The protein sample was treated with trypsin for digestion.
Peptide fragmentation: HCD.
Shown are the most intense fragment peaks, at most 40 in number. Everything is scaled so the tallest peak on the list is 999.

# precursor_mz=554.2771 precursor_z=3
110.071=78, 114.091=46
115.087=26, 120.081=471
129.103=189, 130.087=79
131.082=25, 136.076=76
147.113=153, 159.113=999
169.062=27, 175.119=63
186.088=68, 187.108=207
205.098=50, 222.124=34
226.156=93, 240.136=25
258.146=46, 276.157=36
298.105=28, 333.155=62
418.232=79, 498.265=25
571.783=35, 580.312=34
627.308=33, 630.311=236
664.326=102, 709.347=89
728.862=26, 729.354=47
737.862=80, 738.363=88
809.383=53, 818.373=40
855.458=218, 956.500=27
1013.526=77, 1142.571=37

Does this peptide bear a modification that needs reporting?
Nope.

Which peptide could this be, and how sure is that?
SVFGQEGTPKPDAAEK
How sure: confident, 99%

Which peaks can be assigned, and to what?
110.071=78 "unknown", 114.091=46 "unknown"
115.087=26 "unknown", 120.081=471 "immonium F"
129.103=189 "y1-H2O+", 130.087=79 "y1-NH3+"
131.082=25 "unknown", 136.076=76 "unknown"
147.113=153 "y1+", 159.113=999 "a2+"
169.062=27 "unknown", 175.119=63 "unknown"
186.088=68 "internal-GQ", 187.108=207 "b2+"
205.098=50 "internal-FG", 222.124=34 "unknown"
226.156=93 "internal-PK", 240.136=25 "unknown"
258.146=46 "y2-H2O+", 276.157=36 "y2+"
298.105=28 "unknown", 333.155=62 "internal-FGQ"
418.232=79 "y4+", 498.265=25 "y10-H2O++"
571.783=35 "y11++", 580.312=34 "internal-PKPDAA"
627.308=33 "y12-NH3++", 630.311=236 "y6+"
664.326=102 "y13++", 709.347=89 "unknown"
728.862=26 "y14-H2O++", 729.354=47 "y14-NH3++"
737.862=80 "y14++", 738.363=88 "y14++ M+1"
809.383=53 "unknown", 818.373=40 "unknown"
855.458=218 "y8+", 956.500=27 "y9+"
1013.526=77 "y10+", 1142.571=37 "y11+"